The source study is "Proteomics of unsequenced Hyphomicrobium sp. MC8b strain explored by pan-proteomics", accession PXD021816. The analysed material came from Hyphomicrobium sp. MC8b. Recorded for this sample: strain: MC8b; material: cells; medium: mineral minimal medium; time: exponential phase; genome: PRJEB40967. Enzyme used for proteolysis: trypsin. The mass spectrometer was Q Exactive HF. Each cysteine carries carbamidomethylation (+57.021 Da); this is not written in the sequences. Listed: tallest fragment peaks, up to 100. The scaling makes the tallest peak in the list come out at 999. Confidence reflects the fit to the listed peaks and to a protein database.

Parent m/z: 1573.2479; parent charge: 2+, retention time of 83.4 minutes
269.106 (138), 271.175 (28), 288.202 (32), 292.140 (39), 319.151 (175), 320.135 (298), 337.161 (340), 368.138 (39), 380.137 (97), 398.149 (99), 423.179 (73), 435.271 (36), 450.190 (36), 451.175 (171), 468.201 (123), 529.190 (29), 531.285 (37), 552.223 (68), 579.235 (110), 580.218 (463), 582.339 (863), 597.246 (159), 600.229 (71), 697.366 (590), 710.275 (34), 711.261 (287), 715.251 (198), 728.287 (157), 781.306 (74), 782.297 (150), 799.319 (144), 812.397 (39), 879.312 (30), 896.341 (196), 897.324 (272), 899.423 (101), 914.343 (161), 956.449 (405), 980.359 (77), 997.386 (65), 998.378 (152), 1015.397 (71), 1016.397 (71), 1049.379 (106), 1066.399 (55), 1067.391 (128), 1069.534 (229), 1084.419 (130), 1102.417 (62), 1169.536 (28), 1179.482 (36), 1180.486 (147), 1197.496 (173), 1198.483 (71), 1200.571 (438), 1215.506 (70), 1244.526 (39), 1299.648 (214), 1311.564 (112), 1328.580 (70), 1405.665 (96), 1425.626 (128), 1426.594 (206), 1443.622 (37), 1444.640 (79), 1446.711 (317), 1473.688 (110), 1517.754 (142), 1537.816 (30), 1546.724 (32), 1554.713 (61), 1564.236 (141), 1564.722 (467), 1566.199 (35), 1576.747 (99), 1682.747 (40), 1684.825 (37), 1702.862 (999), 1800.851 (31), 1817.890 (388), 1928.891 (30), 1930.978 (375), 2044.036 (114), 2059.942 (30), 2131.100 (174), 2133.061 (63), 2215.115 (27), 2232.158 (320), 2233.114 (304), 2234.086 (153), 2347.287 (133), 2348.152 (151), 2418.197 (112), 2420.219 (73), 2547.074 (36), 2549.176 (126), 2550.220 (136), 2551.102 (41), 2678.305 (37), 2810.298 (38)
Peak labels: no ion series assigned
Possible identities: no peptide assigned
Observed mass: 3144.481 Da